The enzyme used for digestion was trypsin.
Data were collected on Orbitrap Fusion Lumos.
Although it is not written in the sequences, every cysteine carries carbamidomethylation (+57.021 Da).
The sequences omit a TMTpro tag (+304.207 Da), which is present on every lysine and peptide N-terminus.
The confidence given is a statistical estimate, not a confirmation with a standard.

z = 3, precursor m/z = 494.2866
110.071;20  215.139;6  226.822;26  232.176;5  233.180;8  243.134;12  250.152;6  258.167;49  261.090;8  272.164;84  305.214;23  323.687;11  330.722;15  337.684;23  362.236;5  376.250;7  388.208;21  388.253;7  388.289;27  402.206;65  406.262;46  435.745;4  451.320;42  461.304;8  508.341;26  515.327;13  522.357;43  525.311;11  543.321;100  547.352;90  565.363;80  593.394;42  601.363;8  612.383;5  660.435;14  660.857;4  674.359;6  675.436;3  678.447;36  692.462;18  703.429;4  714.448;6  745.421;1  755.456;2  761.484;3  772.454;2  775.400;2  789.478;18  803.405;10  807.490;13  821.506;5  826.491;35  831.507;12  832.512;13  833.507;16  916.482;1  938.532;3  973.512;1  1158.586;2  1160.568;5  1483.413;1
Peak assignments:
y1 451.320
y2 508.341
y3 565.363
y4 678.447
y5 807.490
y6 938.532
b1 406.262
b2 543.321
b2^2 272.164
b3 674.359
b3^2 337.684
b4 803.405
b4^2 402.206
b5 916.482
b6 973.512
y3-18 547.352
y4-18 660.435
y5-18 789.478
b2-18 525.311
a2 515.327
int EL-28 215.139
int EL 243.134
int ME 261.090
immonium H 110.071
cleaved tag 305.214
Peptide matches:
1) THMELGGK (very strong, 99%)
PTMs: only the fixed ones | Calculated mass: 1479.8365 Da | Precursor mass error: +1.0 ppm | Cleavages seen: 7 of 7 | Observed mass: 1479.838 Da | Order taken from the database: none